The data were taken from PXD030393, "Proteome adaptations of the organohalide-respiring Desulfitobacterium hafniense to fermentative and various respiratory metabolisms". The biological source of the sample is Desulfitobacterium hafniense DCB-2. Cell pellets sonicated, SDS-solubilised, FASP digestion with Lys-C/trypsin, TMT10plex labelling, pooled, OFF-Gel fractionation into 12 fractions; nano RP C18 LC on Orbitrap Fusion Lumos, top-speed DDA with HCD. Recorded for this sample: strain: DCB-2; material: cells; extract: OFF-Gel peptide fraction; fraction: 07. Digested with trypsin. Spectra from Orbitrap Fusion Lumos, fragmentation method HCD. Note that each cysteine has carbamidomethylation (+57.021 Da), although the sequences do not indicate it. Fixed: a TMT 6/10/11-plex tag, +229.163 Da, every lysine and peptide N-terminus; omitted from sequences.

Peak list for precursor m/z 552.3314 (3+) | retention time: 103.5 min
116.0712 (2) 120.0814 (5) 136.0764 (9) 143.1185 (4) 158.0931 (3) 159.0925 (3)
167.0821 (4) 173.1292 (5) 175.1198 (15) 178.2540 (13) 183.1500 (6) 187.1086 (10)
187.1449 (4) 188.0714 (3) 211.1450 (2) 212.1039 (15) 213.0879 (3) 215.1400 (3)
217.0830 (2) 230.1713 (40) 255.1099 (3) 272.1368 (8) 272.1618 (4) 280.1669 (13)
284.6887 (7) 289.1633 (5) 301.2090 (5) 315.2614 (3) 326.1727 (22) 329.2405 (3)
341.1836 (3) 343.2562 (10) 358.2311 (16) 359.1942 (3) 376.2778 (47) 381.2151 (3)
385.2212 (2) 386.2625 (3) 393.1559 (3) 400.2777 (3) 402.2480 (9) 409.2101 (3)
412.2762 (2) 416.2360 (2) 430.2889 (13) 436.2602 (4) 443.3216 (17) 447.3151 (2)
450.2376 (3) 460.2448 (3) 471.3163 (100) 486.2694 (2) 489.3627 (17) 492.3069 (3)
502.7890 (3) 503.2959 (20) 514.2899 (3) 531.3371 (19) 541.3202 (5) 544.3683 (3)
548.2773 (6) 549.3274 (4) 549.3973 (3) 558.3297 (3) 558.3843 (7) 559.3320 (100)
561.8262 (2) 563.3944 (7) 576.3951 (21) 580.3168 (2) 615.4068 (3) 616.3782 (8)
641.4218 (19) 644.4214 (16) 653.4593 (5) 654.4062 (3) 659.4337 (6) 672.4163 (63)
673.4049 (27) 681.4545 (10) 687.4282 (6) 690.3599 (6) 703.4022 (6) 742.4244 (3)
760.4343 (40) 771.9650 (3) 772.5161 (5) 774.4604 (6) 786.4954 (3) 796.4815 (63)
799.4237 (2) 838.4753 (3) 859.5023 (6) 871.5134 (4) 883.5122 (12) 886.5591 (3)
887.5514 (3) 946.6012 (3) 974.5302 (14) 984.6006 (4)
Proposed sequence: AGLPIDVSGLTINR - 99%
Modified residues: only the fixed ones | Mass error: +6.5 ppm | Bonds covered: 12 of 13 | From protein: Acetyl-CoA acetyltransferase (Dhaf_4531, B8FWN4) | Position in protein: 76-89 | Residues the ladder does not order: P4-I5
Interpreted peaks: 471.3163 [b3], 796.4815 [b6], 230.1713 [whole tag], 760.4343 [y7], 673.4049 [y6], 326.1727 [int(PID)], 503.2959 [y4], 443.3216 [a3], 358.2311 [b2], 175.1198 [y1], 974.5302 [y9], 681.4545 [b5], 402.2480 [y3], 616.3782 [y5], 272.1368 [y2-NH3], 859.5023 [y8], 301.2090 [b1], 289.1633 [y2], 653.4593 [a5], 272.1618 [int(GLT)], 158.0931 [y1-NH3], 359.1942 [int(SGLT)], 742.4244 [y7-H2O], 385.2212 [y3-NH3], 486.2694 [y4-NH3]